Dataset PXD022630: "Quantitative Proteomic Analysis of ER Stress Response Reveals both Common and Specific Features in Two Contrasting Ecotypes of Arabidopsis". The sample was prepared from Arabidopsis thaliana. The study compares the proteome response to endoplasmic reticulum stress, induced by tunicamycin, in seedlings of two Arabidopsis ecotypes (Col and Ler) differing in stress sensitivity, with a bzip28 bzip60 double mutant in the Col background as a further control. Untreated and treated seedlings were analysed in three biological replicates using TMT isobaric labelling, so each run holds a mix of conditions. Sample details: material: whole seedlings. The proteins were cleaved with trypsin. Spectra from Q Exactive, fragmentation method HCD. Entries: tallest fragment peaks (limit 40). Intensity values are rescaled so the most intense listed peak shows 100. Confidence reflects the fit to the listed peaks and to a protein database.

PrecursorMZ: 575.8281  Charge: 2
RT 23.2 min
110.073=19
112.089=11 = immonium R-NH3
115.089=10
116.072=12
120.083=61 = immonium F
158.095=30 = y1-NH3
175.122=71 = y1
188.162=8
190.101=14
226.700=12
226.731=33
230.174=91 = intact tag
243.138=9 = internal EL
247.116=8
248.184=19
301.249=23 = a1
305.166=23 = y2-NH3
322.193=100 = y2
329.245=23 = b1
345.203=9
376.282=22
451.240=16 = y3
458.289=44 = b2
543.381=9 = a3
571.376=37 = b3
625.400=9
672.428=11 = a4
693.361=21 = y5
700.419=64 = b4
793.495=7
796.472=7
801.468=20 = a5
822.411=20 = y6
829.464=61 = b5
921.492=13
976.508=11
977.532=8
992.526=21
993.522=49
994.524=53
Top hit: [TMT6plex]-VELEEFR 99%
Error: +15.9 ppm
Explained intensity: 68%
Cleavages seen: 6 of 6
Observed mass: 1149.642 Da
Order taken from the database: none